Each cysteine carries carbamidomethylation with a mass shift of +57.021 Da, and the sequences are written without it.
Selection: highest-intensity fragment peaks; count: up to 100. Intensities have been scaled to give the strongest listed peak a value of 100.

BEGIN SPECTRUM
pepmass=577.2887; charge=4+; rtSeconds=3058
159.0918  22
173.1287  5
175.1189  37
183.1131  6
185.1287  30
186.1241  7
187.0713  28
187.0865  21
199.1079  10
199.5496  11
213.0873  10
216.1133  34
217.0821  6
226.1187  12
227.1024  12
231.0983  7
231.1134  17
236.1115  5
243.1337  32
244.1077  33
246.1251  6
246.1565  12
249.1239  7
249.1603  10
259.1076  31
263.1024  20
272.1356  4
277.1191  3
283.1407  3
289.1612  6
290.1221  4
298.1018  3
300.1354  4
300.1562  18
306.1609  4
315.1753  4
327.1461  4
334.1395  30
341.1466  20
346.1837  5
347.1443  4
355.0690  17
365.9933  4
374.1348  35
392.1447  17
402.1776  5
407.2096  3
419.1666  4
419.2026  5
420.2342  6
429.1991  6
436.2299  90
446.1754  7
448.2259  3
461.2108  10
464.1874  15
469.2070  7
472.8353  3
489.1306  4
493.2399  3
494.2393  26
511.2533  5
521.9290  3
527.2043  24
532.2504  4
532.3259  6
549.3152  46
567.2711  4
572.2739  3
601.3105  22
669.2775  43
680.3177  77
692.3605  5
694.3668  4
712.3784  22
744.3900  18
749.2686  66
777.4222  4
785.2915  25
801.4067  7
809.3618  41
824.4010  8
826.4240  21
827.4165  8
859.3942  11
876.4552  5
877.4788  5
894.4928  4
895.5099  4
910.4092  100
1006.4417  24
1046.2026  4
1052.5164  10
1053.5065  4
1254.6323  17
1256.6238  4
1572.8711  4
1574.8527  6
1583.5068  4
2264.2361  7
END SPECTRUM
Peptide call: KKDSEGVGPQIDPENYIFNR (firm, 99%)
PTMs: none
Chemical formula: C101H156N28O34
Precursor mass error: -3.5 ppm
Bonds covered: 10 of 19
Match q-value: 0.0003
Measured neutral mass: 2305.126 Da
Explained peaks:
- y1, 175.1189
- y2-NH3, 272.1356
- internal GPQ, 283.1407
- y2, 289.1612
- b9^3+, 300.1562
- internal PEN, 341.1466
- y3-NH3, 419.2026
- y3, 436.2299
- y4, 549.3152
- y5, 712.3784
- b7, 744.3900
- b8, 801.4067
- y6, 826.4240
- y8, 1052.5164
- b12, 1254.6323
Likely interfering peptide: GWTEWSTMR/2 at m/z 577.26, with b2 244.1077, y2 306.1609, y3 407.2096, y4 494.2393, y5 680.3177, y6 809.3618, y7 910.4092

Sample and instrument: The sample was sourced from Schistosoma mansoni. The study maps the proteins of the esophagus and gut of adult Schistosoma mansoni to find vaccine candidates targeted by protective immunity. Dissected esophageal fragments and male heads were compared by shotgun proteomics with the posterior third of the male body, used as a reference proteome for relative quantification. Sample details: material: esophageal fragment; time: adult, 45 days after mouse infection. Proteolytic enzyme: trypsin.